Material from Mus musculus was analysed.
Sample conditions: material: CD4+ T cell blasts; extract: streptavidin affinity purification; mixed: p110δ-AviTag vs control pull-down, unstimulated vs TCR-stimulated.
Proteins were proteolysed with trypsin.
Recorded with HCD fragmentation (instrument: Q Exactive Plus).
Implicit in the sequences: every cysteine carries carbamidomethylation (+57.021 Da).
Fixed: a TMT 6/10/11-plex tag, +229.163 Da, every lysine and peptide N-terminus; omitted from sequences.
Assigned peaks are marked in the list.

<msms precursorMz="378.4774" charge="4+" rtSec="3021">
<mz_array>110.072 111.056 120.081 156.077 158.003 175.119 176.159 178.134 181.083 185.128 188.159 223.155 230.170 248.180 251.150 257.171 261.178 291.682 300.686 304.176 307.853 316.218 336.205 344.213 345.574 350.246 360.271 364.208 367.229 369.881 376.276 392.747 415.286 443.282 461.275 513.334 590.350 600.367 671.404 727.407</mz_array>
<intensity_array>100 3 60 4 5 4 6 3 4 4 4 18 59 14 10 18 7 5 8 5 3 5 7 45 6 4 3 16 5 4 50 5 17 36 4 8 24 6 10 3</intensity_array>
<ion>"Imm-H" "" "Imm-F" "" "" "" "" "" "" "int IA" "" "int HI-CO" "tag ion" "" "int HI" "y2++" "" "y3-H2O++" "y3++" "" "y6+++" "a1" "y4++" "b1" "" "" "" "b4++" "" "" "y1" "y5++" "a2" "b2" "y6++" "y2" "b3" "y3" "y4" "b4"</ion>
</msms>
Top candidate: NVFHIASHK
Match probability: 99%
Formula: C64[13C]8H113N17[15N]2O16; Calculated mass: 1509.8822 Da; Matched intensity: 87%; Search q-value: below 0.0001; Protein: Ribosomal biogenesis factor (Rbis, Q0VG62); Organism: Mus musculus